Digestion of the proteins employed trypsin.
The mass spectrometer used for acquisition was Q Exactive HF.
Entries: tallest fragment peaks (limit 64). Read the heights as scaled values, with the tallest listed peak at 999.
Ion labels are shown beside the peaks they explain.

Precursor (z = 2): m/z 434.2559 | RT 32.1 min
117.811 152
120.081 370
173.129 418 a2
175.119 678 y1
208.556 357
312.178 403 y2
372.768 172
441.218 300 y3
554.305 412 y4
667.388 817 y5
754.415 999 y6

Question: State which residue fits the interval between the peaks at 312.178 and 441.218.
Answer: The separation is 129.040, consistent with glutamate (E) at residue mass 129.043.

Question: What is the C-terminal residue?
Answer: Arginine, written R.

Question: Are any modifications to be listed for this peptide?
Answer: Negative.

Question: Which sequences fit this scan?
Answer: ISLLEHR - high

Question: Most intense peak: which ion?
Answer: The m/z 754.415 peak is y6, meaning the last 6 residues (SLLEHR), charge 1+.

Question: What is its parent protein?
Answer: Uromodulin (UMOD, P07911), residues 326 to 332.

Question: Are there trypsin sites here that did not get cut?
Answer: There are none.